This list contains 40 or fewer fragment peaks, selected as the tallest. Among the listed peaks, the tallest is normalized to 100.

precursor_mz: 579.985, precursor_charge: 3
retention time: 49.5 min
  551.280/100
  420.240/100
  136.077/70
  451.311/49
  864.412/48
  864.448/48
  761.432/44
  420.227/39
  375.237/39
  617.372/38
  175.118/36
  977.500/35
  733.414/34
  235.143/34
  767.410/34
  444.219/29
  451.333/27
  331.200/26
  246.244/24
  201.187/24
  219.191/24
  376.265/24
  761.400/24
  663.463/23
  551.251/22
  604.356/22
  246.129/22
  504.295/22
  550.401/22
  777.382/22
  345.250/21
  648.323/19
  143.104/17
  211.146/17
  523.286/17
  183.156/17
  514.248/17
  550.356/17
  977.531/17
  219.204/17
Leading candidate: (itraq8)-DMPLLSC(cam)LESLR
Match probability: 0.99
Chemical formula: C67[13C]7H128N19[15N]O23S2 | Matched intensity: 39% | Backbone bonds with an ion: 9 of 11 | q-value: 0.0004 | From protein: Diaphanous related formin 1 (DIAPH1, A0ABI8AE15) | Residues: 158-169 | Protein's organism: Felis catus | Order taken from the database: L8-E9, S10-L11
Fragment ions: 175.12 y1, 375.24 y3, 420.24 b1, 523.29 a2, 551.28 b2, 617.37 y5, 648.32 b3, 761.43 b4, 777.38 y6, 864.41 y7, 977.50 y8

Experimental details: Organism(s): Felis catus. Sample conditions: time: 7 days post-infection. The peptides come from proteins digested with trypsin. The mass spectrometer used for acquisition was TripleTOF 5600.